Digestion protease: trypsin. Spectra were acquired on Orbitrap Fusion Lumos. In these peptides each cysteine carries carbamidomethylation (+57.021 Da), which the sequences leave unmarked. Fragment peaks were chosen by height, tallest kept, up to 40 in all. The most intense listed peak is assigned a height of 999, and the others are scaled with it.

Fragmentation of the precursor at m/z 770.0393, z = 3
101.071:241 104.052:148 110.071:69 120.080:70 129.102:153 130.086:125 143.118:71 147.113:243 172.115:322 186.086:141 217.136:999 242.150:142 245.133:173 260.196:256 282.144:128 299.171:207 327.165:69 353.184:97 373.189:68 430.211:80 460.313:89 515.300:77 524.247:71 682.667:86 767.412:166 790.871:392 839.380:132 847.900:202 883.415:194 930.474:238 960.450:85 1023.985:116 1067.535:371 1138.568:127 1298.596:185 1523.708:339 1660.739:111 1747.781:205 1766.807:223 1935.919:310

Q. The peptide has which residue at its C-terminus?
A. Lysine [K].

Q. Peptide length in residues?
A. 20 amino acid residues.

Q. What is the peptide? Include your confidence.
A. MLQGLANGPQCAHYCFSLLK
Confidence in the match: 99%
Competing matches: none

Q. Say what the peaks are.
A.
147.113  y(1)
260.196  y(2)
460.313  y(4)
767.412  y(6)
930.474  y(7)
1067.535  y(8)
1138.568  y(9)
1298.596  y(10)
1523.708  y(12)
790.871  y(13)^2
847.900  y(14)^2
883.415  y(15)^2
1935.919  y(17)
245.133  b(2)
373.189  b(3)
430.211  b(4)
129.102  y(1)-H2O
130.086  y(1)-NH3
839.380  y(14)-NH3^2
1747.781  y(15)-H2O
1023.985  y(18)-NH3^2
217.136  a(2)
186.086  internal QG
242.150  internal LQ
299.171  internal LQG
101.071  immonium Q
104.052  immonium M
110.071  immonium H
120.080  immonium F

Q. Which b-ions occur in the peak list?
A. b2, b3 and b4.